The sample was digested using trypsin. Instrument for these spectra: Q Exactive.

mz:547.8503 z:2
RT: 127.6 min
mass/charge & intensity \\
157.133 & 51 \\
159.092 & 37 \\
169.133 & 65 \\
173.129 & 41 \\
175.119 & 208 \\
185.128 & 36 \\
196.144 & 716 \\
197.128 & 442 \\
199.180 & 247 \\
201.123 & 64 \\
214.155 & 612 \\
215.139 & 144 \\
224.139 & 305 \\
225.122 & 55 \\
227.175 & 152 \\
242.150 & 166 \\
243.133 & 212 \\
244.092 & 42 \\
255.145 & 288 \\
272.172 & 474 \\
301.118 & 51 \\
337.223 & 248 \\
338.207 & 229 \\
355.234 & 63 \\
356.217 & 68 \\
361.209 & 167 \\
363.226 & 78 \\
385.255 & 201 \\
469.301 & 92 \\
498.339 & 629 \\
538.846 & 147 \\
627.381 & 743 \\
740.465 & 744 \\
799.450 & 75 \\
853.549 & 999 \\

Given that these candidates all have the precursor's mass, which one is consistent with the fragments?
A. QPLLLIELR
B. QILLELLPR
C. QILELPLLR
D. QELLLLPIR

B

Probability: 0.99
Peak identities: 175.119 (y1) | 199.180 (int IL-CO) | 214.155 (a2) | 215.139 (int LE-CO) | 224.139 (b2-H2O) | 225.122 (b2-NH3) | 227.175 (int IL) | 242.150 (b2) | 243.133 (int LE) | 255.145 (y2-NH3) | 272.172 (y2) | 337.223 (b3-H2O) | 338.207 (b3-NH3) | 355.234 (b3) | 356.217 (int LLE) | 385.255 (y3) | 469.301 (int ILLE) | 498.339 (y4) | 538.846 (p-H2O++) | 627.381 (y5) | 740.465 (y6) | 853.549 (y7)